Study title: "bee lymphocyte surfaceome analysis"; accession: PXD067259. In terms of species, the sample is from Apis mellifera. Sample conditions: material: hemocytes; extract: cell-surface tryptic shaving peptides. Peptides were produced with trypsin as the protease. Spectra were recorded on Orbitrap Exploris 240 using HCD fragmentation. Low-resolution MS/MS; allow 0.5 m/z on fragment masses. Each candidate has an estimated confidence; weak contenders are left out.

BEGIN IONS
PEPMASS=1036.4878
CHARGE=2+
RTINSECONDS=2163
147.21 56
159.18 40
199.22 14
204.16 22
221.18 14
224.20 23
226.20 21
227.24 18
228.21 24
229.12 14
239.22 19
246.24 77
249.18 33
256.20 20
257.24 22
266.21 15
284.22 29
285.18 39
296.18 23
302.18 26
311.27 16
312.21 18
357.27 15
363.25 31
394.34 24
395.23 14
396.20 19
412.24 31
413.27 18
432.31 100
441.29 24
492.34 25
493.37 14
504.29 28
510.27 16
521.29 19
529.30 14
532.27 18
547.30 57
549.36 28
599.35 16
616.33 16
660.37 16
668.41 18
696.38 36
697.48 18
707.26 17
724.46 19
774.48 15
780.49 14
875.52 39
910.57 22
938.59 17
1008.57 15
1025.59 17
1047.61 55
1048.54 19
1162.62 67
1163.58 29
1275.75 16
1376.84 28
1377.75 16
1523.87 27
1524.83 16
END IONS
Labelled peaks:
147.21 y1
246.24 y2
432.31 y4
547.30 y5
660.37 y6
774.48 y7
875.52 y8
1047.61 y10
1162.62 y11
1275.75 y12
1376.84 y13
1523.87 y14
284.22 b2
412.24 b3
549.36 b4
696.38 b5
910.57 b7
1025.59 b8
599.35 b10++
228.21 y2-H2O
357.27 y3-H2O
529.30 y5-H2O
266.21 b2-H2O
394.34 b3-H2O
532.27 b4-NH3
780.49 b6-NH3
1008.57 b8-NH3
256.20 a2
521.29 a4
668.41 a5
697.48 b5 isotope
1048.54 y10 isotope
1163.58 y11 isotope
1377.75 y13 isotope
1524.83 y14 isotope
Possible identities:
1. WPQHFTLN[Deamidated]GDTNIDGEVK: 99%
Error: -1.8 ppm; Intensity explained: 62%; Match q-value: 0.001; From protein: Apolipophorins (LOC408961, A0A7M7SQ18); Precursor neutral mass: 2070.961 Da